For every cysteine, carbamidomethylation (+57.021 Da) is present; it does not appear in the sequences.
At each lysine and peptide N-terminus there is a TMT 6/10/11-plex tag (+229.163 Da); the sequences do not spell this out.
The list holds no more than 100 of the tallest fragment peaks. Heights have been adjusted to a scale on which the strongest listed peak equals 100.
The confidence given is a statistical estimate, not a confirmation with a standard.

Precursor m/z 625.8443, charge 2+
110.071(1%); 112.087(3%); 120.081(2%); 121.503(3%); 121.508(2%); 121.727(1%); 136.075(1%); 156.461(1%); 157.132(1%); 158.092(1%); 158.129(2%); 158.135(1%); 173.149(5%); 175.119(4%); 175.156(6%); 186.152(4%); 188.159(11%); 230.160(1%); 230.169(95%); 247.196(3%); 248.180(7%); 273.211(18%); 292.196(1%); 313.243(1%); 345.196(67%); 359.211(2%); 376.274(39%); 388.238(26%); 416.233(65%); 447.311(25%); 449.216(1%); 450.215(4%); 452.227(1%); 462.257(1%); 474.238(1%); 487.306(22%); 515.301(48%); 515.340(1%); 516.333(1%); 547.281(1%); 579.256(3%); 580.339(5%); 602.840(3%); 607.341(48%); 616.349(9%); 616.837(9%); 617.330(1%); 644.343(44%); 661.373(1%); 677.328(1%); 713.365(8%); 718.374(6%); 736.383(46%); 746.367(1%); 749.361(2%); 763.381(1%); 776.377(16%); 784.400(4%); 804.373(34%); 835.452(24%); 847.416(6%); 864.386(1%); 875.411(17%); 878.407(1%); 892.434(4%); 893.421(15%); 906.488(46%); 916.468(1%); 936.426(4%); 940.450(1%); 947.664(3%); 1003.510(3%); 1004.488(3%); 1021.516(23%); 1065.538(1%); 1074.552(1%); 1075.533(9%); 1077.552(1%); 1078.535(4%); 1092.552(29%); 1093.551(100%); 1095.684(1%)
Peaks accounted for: 230.169 = intact tag, 345.196 = b1, 376.274 = y1, 388.238 = a2, 416.233 = b2, 447.311 = y2, 487.306 = a3, 515.301 = b3, 607.341 = y3, 616.349 = a4, 616.837 = parent-18(2+), 617.330 = parent-17(2+), 644.343 = b4, 718.374 = y4-18, 736.383 = y4, 776.377 = a5, 804.373 = b5, 835.452 = y5, 847.416 = a6, 875.411 = b6, 906.488 = y6
Best candidate: DAVECAK (0.99)
Modified residues: only the fixed ones; Monoisotopic mass: 1249.6742 Da; Intensity explained: 68%; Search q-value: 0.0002; Protein's organism: Chlamydomonas reinhardtii; Neutral mass: 1249.674 Da; Order not fixed by the main ion series: none

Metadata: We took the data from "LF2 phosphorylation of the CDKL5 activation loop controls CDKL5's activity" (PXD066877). Source species: Chlamydomonas reinhardtii. Recorded for this sample: method: TMT 6-plex, Q Exactive Plus. Protease used: trypsin. Fragmentation type: HCD.